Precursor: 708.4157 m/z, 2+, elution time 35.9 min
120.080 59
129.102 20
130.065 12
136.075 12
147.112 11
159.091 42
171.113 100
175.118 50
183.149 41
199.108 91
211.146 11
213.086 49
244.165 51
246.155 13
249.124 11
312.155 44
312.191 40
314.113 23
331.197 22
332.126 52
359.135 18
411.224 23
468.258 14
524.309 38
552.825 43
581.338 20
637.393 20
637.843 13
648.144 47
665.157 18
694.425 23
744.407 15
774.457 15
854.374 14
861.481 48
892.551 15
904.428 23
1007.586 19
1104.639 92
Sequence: TPLPDVVIIHSPK
Probability correct: 99%
PTMs: none
Elemental formula: C66H110N16O18
Calculated monoisotopic mass: 1414.8184 Da
Precursor error: -1.1 ppm
Explained intensity: 62%
Bond coverage: 10 of 12
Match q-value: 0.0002
Source protein: Small ribosomal subunit protein uS3y (RPS3B, Q9M339)
Residues: 202-214
Protein's organism: Arabidopsis thaliana
Stretches of unproven order: T1-P2
What each peak is: 129.102 (y1-H2O); 147.112 (y1); 171.113 (a2); 183.149 (int. PL-CO); 199.108 (b2); 211.146 (int. PL); 213.086 (int. PD); 244.165 (y2); 312.155 (int. PDV); 312.191 (b3); 331.197 (y3); 411.224 (int. PDVV); 468.258 (y4); 524.309 (int. PDVVI); 552.825 (y10 2+); 581.338 (y5); 637.393 (int. PDVVII); 694.425 (y6); 892.551 (y8); 1007.586 (y9); 1104.639 (y10)

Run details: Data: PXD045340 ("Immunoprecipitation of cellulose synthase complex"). Taxon: Arabidopsis thaliana. Experimental condition: material: seedlings; genotype: expressing LTi6b-GFP; treatment: control bait LTi6b-GFP; time: 10 days old; extract: GFP-Trap immunoprecipitation, on-bead trypsin digest. The protein sample was treated with trypsin for digestion. For these measurements the instrument was Q Exactive and fragmentation was done by HCD.